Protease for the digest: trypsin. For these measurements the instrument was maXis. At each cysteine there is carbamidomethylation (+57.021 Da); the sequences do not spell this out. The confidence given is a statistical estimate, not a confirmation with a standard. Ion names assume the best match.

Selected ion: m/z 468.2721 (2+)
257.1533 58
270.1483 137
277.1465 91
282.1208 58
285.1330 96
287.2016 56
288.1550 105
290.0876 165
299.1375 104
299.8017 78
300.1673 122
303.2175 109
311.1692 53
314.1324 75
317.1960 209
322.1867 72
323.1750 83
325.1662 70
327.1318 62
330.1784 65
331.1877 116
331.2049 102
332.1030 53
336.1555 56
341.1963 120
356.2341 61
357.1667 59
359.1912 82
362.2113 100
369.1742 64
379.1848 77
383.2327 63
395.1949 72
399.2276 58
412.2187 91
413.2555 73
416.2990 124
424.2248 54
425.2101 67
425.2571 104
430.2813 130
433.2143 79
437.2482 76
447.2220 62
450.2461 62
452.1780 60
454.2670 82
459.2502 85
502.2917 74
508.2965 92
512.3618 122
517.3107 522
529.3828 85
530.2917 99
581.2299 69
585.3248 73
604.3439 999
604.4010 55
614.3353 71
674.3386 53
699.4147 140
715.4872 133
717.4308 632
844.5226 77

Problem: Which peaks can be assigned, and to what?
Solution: 317.1960: y_3 +AAR, 430.2813: y_4 +L, 517.3107: y_5 +S, 604.3439: y_6 +S, 717.4308: y_7 +L, 300.1673: y_3-NH3, 413.2555: y_4-NH3, 699.4147: y_7-H2O, 270.1483: int(LSS-H2O), 288.1550: int(LSS)

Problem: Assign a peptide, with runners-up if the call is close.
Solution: AFLSSLAAR
Confidence in the match: 99%

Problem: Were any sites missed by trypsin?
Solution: No site was missed.